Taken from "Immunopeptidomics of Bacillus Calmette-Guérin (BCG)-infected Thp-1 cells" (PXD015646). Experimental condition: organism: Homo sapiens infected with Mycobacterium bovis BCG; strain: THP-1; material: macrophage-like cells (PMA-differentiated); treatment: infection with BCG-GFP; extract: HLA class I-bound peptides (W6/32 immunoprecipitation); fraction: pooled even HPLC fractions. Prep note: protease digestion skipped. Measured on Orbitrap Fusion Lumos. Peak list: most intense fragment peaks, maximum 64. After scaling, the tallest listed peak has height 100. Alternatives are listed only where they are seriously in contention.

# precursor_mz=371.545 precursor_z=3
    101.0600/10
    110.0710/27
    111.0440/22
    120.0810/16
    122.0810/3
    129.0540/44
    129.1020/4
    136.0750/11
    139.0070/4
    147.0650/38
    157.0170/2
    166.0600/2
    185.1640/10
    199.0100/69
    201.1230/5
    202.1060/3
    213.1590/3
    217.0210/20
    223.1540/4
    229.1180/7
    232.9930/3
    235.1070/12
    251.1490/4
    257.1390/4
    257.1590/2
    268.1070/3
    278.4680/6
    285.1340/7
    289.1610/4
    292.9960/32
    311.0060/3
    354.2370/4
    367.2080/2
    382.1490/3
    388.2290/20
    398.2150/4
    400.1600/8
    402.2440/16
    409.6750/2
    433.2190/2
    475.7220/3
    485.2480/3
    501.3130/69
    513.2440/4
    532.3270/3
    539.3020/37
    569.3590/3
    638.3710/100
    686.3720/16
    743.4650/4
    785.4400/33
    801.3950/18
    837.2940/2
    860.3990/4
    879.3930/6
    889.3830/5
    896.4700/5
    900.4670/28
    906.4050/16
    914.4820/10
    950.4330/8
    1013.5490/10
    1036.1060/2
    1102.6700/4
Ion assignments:
imm H	110.07
imm F	120.08
a2	185.16
b2	213.16
y2-NH3	257.16
y3	388.23
internal FHL	398.22
internal DFH	400.16
y4	501.31
internal LDFH	513.24
y5	638.37
y6	785.44
y7	900.47
y8	1013.55
Potential peptides:
* VLDFHLNRV: 99%
Modified residues: none; Molecular formula: C51H81N15O13; Calculated mass: 1111.6138 Da; Matched intensity: 40%; Bonds covered: 6 of 8; From protein: Sec1 family domain-containing protein 1 (SCFD1, Q8WVM8); Position in protein: 284-292; Residues whose order the peaks leave open: N7-V9